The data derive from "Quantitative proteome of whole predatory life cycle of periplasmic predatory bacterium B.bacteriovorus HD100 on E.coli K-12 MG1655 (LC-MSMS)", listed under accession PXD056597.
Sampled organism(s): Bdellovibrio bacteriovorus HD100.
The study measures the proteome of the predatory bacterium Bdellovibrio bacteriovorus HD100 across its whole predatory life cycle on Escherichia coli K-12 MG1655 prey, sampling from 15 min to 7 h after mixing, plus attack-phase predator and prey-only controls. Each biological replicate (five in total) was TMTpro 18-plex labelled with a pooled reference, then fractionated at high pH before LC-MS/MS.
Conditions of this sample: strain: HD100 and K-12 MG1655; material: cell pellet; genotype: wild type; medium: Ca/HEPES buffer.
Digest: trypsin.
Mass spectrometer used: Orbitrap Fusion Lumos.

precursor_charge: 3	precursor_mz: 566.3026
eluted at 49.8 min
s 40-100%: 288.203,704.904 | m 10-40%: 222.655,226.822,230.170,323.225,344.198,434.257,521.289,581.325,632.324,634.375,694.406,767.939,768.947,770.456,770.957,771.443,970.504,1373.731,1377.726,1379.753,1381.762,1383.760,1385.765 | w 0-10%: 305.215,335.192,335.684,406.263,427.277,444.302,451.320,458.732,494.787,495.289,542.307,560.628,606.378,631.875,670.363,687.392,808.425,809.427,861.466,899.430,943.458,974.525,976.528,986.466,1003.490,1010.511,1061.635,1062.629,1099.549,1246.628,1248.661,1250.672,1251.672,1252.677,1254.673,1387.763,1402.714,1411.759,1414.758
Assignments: 444.302 y3 +IRR, 222.655 y3^2, 687.392 y5 +QD, 344.198 y5^2, 458.732 y7^2 +ND, 1003.490 y8 +S, 632.324 y10^2 +FL, 434.257 b1 +[TMTpro]-E, 581.325 b2 +F, 694.406 b3 +L, 1010.511 b6 +SND, 427.277 y3-NH3, 542.307 y4-NH3, 670.363 y5-NH3, 335.192 y5-H2O^2, 335.684 y5-NH3^2, 899.430 y7-NH3, 986.466 y8-NH3, 1099.549 y9-NH3, 406.263 a1, 560.628 prec-NH3^3, 305.215 whole tag
Proposed sequence: [TMTpro]-EFLSNDQDIRR (99%)
Chemical formula: C66[13C]7H118N20[15N]2O24
Matched intensity: 28%
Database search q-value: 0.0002
Taxon: Bdellovibrio bacteriovorus
Observed mass: 1695.886 Da
Residues whose order the peaks leave open: N5-D6, Q7-D8, I9-R11